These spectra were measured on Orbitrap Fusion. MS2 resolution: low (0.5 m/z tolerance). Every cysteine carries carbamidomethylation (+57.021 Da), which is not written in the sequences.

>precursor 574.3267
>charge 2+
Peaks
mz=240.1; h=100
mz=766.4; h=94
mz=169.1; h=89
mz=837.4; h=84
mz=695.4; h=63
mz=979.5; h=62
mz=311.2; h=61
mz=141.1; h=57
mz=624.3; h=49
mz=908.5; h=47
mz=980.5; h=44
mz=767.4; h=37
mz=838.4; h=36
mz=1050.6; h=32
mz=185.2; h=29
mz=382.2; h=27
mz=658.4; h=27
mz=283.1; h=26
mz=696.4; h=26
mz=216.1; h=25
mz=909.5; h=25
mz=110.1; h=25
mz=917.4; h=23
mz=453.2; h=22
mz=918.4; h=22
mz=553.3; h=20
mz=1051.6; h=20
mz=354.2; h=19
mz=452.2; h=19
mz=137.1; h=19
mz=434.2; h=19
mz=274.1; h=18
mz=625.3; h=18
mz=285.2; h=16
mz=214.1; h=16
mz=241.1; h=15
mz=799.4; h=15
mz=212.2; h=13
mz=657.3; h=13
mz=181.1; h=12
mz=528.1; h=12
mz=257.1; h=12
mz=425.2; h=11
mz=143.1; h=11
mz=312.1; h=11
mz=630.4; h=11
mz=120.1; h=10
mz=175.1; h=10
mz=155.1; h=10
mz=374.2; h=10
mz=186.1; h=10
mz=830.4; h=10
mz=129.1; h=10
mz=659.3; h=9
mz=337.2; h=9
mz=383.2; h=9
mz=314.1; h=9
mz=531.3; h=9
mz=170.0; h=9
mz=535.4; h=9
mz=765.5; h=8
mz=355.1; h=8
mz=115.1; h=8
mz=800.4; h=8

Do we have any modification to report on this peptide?
Yes. To report: a heavy SILAC label on R13.

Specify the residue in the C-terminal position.
Arginine [R].

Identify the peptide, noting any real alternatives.
PAAAAAAATPAVR[Label:13C(6)15N(4)] (confidence 99%)

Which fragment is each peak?
141.1 [a2] | 169.1 [b2] | 185.2 [y1] | 212.2 [a3] | 240.1 [b3] | 283.1 [a4] | 311.2 [b4] | 337.2 [y3-H2O] | 354.2 [a5] | 382.2 [b5] | 383.2 [b5 13C] | 425.2 [a6] | 434.2 [y4-H2O] | 452.2 [y4] | 453.2 [b6] | 553.3 [y5] | 624.3 [y6] | 625.3 [y6 13C] | 695.4 [y7] | 766.4 [y8] | 767.4 [y8 13C] | 837.4 [y9] | 838.4 [y9 13C] | 908.5 [y10] | 909.5 [y10 13C] | 979.5 [y11] | 980.5 [y11 13C] | 1050.6 [y12] | 1051.6 [y12 13C]

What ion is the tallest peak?
That peak, m/z 240.1, is b3: the first 3 residues (PAA), charge 1+.